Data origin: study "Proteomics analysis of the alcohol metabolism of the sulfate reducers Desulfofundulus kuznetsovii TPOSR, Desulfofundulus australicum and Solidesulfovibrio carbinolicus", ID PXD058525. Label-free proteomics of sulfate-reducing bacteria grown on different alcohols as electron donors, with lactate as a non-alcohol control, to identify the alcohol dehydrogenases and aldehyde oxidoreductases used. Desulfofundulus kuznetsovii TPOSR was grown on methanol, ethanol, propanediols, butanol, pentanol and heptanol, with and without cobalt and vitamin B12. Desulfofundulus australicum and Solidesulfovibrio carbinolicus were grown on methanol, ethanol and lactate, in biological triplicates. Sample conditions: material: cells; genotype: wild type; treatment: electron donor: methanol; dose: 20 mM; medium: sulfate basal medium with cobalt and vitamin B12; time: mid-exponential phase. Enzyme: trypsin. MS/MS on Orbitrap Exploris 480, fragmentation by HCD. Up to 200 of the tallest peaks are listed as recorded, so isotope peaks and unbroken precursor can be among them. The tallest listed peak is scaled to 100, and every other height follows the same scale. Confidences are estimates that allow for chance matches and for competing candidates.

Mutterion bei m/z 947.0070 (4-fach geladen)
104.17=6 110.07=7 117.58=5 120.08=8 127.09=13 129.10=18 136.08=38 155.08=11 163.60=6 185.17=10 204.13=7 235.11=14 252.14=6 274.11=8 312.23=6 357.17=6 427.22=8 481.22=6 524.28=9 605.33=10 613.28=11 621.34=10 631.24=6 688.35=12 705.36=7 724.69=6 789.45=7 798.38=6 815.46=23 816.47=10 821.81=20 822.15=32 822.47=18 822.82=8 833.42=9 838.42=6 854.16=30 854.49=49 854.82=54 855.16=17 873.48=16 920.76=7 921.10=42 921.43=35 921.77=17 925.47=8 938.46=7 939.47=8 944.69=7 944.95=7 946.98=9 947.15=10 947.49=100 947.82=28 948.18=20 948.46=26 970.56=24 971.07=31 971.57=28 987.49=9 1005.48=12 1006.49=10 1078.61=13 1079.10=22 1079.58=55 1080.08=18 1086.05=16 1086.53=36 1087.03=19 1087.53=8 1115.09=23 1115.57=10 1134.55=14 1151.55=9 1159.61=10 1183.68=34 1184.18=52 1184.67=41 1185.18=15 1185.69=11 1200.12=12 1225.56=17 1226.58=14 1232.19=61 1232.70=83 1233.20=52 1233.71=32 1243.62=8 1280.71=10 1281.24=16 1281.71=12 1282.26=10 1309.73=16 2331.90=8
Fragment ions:
605.33  y5
815.46  y7 +PL
970.56  y17^2
1078.61  y19^2 +TD
1183.68  y21^2 +PI
789.45  y21^3
1232.19  y22^2 +P
821.81  y22^3
1280.71  y23^2 +P
854.16  y23^3
235.11  b2 +YA
705.36  b6
833.42  b7 +Q
1005.48  b9 +DG
1225.56  b11 +YG
129.10  y1-H2O
252.14  int GPP
427.22  int PITD
120.08  Imm-F
136.08  Imm-Y
816.47  y7+i
822.15  y22^3+i
822.47  y22^3+2i
854.49  y23^3+i
854.82  y23^3+2i
971.07  y17^2+i
971.57  y17^2+2i
1006.49  b9+i
1079.10  y19^2+i
1184.18  y21^2+i
1226.58  b11+i
1232.70  y22^2+i
1233.20  y22^2+2i
1233.71  y22^2+3i
Interpretation: YAIQQTQDGYGPPPITDPSLETKVEKIPLPDFVK, probability 90%
PTMs: none | Elemental formula: C174H270N40O54 | Precursor error: +10.0 ppm | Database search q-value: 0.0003 | From protein: TolC family protein (C3Y92_18560, A0A4V0YRA6) | Location: 42-75